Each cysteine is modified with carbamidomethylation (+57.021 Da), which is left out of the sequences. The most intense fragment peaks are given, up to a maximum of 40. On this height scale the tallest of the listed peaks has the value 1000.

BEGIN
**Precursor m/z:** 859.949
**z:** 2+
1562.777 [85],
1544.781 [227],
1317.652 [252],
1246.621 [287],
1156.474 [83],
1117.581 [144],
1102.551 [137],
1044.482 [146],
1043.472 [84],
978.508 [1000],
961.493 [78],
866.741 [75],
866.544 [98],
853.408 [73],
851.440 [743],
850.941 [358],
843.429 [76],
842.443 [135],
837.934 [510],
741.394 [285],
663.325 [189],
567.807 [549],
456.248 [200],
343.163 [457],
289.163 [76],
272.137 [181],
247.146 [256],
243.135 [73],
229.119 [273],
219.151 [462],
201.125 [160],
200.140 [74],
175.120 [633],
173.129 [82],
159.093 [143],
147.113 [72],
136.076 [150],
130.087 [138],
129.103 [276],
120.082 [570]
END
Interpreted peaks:
136.076  immonium Y
175.120  y1
201.125  a2
229.119  b2
243.135  internal-IE
272.137  y2-NH3
289.163  y2
343.163  b3
456.248  b4
567.807  y9^2
741.394  b6
850.941  precursor-H2O^2
851.440  precursor-NH3^2
978.508  y8
1102.551  b9
1117.581  y9-NH3
1246.621  y10-NH3
1317.652  b11
1544.781  b13
Proposed peptide: [Formyl]-SLNIERPTYTNLNR
Assignment confidence: toss-up
Lower-ranked matches: S[Formyl]LNIERPTYTNLNR (long shot)

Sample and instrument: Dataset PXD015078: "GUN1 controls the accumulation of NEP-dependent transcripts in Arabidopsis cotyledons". Taxon: Arabidopsis thaliana. Sample details: strain: Col-0; genotype: wild type; material: seedlings (cotyledons); treatment: lincomycin; time: 6 days after sowing; extract: soluble protein fraction. Protein digestion was performed with trypsin. Mass spectrometer: Q Exactive.